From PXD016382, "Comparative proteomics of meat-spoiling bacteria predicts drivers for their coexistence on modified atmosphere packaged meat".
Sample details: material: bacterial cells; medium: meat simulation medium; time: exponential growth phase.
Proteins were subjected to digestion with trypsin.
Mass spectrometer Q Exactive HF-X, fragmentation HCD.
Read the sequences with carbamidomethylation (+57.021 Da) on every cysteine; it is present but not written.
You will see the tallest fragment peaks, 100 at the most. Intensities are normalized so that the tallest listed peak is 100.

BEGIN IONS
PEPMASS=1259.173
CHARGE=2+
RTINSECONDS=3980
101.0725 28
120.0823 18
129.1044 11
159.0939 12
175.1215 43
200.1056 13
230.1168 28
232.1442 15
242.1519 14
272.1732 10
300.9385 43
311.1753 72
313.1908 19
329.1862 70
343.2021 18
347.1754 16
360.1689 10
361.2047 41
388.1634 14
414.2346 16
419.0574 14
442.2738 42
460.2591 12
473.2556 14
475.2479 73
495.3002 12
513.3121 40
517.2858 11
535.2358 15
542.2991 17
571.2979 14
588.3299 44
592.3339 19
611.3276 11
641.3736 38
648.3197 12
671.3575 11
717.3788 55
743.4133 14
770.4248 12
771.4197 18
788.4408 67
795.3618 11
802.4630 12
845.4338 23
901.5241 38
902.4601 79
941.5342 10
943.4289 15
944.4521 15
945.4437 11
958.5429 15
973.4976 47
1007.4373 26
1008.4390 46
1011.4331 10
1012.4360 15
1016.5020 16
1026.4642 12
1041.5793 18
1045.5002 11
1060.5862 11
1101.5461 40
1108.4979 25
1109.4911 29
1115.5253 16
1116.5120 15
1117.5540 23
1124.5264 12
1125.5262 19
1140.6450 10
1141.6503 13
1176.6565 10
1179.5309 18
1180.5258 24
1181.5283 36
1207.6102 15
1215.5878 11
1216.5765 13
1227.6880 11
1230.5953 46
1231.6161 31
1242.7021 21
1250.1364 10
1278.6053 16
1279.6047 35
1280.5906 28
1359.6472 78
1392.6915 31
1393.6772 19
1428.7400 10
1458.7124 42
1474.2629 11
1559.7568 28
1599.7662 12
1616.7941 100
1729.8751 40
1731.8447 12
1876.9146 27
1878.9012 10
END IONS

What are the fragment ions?
101.0725 -> immonium Q; 120.0823 -> immonium F; 159.0939 -> immonium W; 175.1215 -> y_1; 200.1056 -> int. AQ; 230.1168 -> int. TQ; 242.1519 -> int. QI; 311.1753 -> b_3-H2O; 313.1908 -> int. QIA; 329.1862 -> b_3; 343.2021 -> int. TQI; 347.1754 -> int. AQF; 361.2047 -> y_2; 442.2738 -> b_4; 460.2591 -> int. IAQF; 475.2479 -> y_3; 495.3002 -> b_5-H2O; 513.3121 -> b_5; 571.2979 -> y_4-NH3; 588.3299 -> y_4; 641.3736 -> b_6; 717.3788 -> y_5; 770.4248 -> b_7-H2O; 771.4197 -> b_7-NH3; 788.4408 -> b_7; 845.4338 -> y_6; 901.5241 -> b_8; 902.4601 -> y_7; 941.5342 -> b_9-NH3; 958.5429 -> b_9; 973.4976 -> y_8; 1041.5793 -> b_10-H2O; 1101.5461 -> y_9; 1140.6450 -> b_11-H2O; 1141.6503 -> b_11-NH3; 1230.5953 -> y_10; 1250.1364 -> prec-H2O++; 1359.6472 -> y_11; 1458.7124 -> y_12; 1559.7568 -> y_13; 1599.7662 -> y_14-NH3; 1616.7941 -> y_14; 1729.8751 -> y_15; 1876.9146 -> y_16

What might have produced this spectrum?
VTQIAQFLGTVEEQAGQEINWR
ID confidence: good
Could also be: n/a

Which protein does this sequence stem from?
HD domain-containing protein (CKN69_00415, A0A2R7ZY34, Carnobacterium divergens), residues 37 to 58.

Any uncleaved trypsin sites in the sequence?
No, none.

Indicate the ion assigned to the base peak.
m/z: 1616.7941 | Ion: y_14 | Description: the last 14 residues (GTVEEQAGQEINWR), charge 1+